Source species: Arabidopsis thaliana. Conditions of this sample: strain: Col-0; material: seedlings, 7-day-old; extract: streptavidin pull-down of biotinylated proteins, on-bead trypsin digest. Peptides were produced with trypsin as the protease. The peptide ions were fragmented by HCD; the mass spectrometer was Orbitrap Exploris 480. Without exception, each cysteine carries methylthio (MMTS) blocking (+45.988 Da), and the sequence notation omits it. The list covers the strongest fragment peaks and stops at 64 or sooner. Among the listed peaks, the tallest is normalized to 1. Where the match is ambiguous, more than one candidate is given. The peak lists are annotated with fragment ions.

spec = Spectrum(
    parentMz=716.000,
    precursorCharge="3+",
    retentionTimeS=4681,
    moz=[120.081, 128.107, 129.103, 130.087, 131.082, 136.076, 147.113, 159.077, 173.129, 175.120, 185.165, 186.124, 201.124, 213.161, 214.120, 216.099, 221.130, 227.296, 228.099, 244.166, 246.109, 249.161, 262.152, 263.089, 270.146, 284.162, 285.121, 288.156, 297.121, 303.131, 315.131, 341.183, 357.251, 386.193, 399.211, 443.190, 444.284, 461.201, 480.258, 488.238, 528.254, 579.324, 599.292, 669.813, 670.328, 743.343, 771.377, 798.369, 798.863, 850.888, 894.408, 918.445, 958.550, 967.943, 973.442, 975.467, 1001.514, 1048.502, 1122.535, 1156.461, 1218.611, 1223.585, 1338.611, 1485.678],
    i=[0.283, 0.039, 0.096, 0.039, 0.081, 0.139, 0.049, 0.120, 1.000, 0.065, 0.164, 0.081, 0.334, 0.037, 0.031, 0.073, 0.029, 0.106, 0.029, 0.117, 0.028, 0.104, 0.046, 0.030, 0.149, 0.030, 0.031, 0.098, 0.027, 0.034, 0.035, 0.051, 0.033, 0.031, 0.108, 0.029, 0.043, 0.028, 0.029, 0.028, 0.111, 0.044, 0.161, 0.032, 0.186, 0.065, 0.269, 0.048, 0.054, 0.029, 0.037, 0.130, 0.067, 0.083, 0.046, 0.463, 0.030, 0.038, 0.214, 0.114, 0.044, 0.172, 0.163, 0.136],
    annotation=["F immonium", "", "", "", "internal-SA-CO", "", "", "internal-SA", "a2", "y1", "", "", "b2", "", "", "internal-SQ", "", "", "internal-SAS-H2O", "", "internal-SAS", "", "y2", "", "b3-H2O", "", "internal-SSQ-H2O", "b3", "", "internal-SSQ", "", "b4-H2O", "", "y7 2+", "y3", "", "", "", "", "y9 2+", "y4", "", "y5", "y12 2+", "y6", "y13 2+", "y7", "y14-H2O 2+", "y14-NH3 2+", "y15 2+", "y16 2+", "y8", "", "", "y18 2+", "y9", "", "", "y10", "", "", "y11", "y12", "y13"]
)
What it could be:
1. SLSASSQFDTFGFTAAEHSR (almost certain)
Mods: none | Chemical formula: C93H136N26O33 | Theoretical neutral mass: 2144.9763 Da | Share of listed intensity explained: 74% | Backbone bonds with an ion: 17 of 19 | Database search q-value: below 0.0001 | Precursor neutral mass: 2144.978 Da